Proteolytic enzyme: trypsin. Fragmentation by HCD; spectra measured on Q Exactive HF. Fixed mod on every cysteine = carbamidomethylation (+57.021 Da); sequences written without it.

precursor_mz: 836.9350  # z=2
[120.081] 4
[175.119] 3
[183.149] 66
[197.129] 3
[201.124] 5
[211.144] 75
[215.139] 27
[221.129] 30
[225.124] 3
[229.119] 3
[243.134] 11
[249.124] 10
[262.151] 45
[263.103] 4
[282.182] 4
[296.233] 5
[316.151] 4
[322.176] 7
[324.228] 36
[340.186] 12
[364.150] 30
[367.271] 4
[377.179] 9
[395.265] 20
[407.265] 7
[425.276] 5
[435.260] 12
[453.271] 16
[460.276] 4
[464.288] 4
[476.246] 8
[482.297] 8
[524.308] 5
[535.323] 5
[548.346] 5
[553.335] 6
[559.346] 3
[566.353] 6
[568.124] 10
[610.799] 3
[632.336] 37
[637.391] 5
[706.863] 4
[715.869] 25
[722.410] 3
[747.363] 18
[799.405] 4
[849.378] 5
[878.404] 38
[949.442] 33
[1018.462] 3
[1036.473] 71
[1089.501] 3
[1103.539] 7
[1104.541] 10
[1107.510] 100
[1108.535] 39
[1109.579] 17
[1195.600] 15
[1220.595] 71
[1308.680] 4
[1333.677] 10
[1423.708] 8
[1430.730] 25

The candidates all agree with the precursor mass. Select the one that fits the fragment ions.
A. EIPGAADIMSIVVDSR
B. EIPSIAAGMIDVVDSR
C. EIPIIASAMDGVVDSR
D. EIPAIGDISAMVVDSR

Option C.

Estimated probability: 99%
Peak assignments: 175.12: y1, 262.15: y2, 377.18: y3, 476.25: y4, 632.34: y6, 747.36: y7, 878.40: y8, 949.44: y9, 1036.47: y10, 1107.51: y11, 1220.60: y12, 610.80: y12++, 1333.68: y13, 1430.73: y14, 715.87: y14++, 243.13: b2, 340.19: b3, 453.27: b4, 566.35: b5, 637.39: b6, 1018.46: y10-H2O, 1089.50: y11-H2O, 706.86: y14-H2O++, 225.12: b2-H2O, 322.18: b3-H2O, 435.26: b4-H2O, 548.35: b5-H2O, 215.14: a2, 425.28: a4, 183.15: int IP-CO, 211.14: int IP, 324.23: int IPI, 395.27: int PIIA, 482.30: int PIIAS, 553.34: int PIIASA